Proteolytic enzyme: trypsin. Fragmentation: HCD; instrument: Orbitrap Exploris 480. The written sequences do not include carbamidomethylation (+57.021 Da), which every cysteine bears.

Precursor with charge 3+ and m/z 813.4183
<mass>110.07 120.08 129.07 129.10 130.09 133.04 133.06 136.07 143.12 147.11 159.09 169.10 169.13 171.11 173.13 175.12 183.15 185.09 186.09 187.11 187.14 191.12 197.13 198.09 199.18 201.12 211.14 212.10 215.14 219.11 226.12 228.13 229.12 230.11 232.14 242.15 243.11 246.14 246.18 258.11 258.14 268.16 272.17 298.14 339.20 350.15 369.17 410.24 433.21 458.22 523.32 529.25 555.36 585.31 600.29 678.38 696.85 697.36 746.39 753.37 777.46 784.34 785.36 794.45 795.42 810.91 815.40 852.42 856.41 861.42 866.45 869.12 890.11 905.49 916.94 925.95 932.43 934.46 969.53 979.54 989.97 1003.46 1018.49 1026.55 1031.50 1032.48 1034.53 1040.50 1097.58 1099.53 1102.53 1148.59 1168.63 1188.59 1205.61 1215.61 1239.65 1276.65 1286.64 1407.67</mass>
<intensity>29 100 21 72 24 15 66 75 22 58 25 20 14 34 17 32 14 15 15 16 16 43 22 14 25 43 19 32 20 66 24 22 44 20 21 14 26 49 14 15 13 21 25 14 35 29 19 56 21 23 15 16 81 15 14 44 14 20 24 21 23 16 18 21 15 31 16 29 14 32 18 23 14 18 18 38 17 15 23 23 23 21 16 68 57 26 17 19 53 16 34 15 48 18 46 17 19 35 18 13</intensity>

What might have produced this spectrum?
1. VAFDPHKVHVFDVETEQTILN - confident

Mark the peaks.
m/z 110.07: H immonium
m/z 120.08: F immonium
m/z 133.06: y1
m/z 143.12: a2
m/z 171.11: b2
m/z 228.13: y2-H2O
m/z 229.12: y2-NH3
m/z 246.14: y2
m/z 433.21: b4
m/z 696.85: b12 2+
m/z 746.39: b13 2+
m/z 795.42: b7
m/z 810.91: b14 2+
m/z 852.42: b15-H2O 2+
m/z 861.42: b15 2+
m/z 916.94: b16-H2O 2+
m/z 925.95: b16 2+
m/z 989.97: b17 2+
m/z 1031.50: b18-H2O 2+
m/z 1040.50: b18 2+
m/z 1407.67: y12

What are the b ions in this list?
b2, b4, b7, b12, b13, b14, b15, b16, b17 and b18.

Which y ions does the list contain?
y1, y2 and y12.